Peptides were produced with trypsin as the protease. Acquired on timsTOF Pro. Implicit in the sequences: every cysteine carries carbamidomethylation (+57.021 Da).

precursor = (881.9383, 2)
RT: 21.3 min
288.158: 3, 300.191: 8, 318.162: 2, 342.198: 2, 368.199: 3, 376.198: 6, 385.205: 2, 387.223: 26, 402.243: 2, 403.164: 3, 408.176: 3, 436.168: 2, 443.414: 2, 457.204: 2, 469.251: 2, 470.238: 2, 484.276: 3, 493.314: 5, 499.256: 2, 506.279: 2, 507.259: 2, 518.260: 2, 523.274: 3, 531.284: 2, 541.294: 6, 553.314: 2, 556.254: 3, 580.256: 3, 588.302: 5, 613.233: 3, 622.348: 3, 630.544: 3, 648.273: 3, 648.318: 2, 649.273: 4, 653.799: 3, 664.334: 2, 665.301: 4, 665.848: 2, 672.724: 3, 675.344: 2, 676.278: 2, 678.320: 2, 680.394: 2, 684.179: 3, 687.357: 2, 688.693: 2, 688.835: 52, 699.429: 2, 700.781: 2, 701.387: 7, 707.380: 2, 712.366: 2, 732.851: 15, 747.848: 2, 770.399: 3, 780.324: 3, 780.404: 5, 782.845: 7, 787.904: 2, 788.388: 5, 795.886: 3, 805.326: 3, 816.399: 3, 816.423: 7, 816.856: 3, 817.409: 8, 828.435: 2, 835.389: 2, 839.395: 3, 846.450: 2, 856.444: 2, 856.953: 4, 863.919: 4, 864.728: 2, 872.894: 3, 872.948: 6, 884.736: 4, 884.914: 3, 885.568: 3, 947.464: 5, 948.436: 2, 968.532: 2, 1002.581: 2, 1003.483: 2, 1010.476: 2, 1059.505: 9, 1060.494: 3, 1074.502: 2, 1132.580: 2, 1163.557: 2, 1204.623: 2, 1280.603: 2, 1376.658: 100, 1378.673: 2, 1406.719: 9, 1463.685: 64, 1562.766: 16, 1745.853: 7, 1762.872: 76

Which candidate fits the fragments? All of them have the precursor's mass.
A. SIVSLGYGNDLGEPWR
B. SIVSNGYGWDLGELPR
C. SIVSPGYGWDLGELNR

C, namely SIVSPGYGWDLGELNR.

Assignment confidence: near certain
Peak labels: 300.191 is b3; 387.223 is b4; 402.243 is y3; 484.276 is b5; 531.284 is y4; 541.294 is b6; 588.302 is y5; 688.835 is y12^2+; 701.387 is y6; 816.423 is y7; 872.948 is parent-H2O^2+; 947.464 is b9; 1059.505 is y9; 1376.658 is y12; 1463.685 is y13; 1562.766 is y14; 1762.872 is parent